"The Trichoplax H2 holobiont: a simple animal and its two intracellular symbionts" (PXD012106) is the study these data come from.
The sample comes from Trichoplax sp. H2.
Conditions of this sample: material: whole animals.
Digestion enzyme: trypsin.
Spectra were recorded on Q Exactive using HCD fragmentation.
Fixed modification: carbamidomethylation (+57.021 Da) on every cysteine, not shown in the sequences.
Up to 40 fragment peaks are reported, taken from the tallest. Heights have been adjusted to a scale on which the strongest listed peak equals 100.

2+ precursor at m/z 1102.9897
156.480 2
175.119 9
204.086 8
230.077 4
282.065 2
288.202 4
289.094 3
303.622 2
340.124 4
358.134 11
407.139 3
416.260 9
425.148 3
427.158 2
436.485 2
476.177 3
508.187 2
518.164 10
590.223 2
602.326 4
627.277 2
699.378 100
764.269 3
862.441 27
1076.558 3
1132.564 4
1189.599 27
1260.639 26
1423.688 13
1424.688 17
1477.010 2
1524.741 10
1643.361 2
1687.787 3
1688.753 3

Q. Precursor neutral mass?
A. The neutral mass is 2203.965 Da, from (m/z − 1.00728) × 2.

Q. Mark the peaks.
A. 175.119 -> y1, 288.202 -> y2, 416.260 -> y3, 602.326 -> y5, 699.378 -> y6, 862.441 -> y7, 1132.564 -> y10, 1189.599 -> y11, 1260.639 -> y12, 1423.688 -> y13, 1524.741 -> y14, 1687.787 -> y15, 230.077 -> b2, 358.134 -> b3, 518.164 -> b4, 340.124 -> b3-H2O, 764.269 -> b6-H2O, 289.094 -> int. QC, 407.139 -> int. CYT-H2O, 425.148 -> int. CYT, 1424.688 -> y13 isotope

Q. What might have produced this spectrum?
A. NDQCYTYAGGNVYPGEQLR (99%)

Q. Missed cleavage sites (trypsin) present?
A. There are none.

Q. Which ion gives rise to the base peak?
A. m/z 699.378 is identified as y6, representing the last 6 residues (PGEQLR), charge 1+.